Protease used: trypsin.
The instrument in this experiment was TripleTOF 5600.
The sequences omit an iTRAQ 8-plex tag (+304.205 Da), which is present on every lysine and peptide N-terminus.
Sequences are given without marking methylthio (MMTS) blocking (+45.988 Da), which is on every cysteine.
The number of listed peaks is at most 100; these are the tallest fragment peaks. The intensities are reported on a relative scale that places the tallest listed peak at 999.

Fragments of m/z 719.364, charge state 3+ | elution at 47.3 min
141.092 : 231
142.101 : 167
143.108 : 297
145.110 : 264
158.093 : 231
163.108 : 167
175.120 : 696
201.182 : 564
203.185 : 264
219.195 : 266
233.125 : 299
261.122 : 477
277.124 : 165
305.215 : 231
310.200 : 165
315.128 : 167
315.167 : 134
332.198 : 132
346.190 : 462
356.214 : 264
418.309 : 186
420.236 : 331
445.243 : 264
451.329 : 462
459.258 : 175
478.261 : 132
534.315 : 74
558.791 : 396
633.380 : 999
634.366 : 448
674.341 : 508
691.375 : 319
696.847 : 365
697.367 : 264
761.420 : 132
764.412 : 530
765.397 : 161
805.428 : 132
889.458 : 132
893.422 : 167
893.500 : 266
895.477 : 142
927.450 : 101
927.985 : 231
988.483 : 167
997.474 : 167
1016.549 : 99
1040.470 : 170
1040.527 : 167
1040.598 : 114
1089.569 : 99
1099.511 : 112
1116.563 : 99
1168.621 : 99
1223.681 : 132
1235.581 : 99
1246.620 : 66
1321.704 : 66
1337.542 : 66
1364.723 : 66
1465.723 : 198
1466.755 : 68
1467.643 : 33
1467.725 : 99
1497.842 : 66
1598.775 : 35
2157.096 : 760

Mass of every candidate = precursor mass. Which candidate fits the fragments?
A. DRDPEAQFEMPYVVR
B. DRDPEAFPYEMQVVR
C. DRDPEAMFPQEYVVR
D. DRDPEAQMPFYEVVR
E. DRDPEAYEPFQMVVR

Final answer: A, DRDPEAQFEMPYVVR. A count of matched b and y ions gives 12 for A, 6 for B, 6 for C, 9 for D and 6 for E.

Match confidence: 0.99
Fragment annotation: y1-17 = 158.093, y1 = 175.120, intact tag = 305.215, b3^2 = 346.190, b1 = 420.236, b7^2 = 558.791, y5 = 633.380, b3-17 = 674.341, b3 = 691.375, b9^2 = 696.847, y6 = 764.412, b6 = 988.483, y8 = 1040.527, b7-17 = 1099.511, b7 = 1116.563, b8-17 = 1246.620, y12 = 1465.723